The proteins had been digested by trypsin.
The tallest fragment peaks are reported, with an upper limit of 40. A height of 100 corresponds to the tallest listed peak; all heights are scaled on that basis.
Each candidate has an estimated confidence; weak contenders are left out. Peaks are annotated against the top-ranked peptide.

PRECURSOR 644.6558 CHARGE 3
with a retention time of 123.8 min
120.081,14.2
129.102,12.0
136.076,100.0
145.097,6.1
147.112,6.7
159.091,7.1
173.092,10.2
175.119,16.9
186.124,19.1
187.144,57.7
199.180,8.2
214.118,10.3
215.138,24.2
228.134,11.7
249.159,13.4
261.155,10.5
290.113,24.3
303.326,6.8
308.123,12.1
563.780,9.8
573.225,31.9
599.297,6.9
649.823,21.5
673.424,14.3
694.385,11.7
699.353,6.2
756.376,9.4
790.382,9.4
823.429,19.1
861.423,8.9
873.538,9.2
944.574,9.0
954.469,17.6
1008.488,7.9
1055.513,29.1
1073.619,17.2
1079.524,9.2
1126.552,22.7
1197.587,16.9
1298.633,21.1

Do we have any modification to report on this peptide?
No, none.

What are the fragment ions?
175.119 y_1, 694.385 y_5, 823.429 y_6, 954.469 y_7, 1055.513 y_8, 1126.552 y_9, 563.780 y_9^2+, 1197.587 y_10, 599.297 y_10^2+, 1298.633 y_11, 649.823 y_11^2+, 699.353 y_12^2+, 756.376 y_13^2+, 308.123 b_3, 290.113 b_3-18, 145.097 TA-28 internal, 173.092 TA internal, 186.124 NV-28 internal, 214.118 NV internal, 228.134 LN internal, 136.076 immonium Y

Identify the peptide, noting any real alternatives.
  GSYLNVTAATMEEVYKR	0.99

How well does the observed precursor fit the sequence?
Calc. m/z 644.6559, error -0.2 ppm.

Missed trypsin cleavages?
The enzyme failed to cut after K16, giving a count of 1.

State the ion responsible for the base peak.
m/z 136.076 is labelled immonium Y, which refers to the immonium ion of tyrosine.

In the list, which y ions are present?
y1, y5, y6, y7, y8, y9, y10, y11, y12 and y13.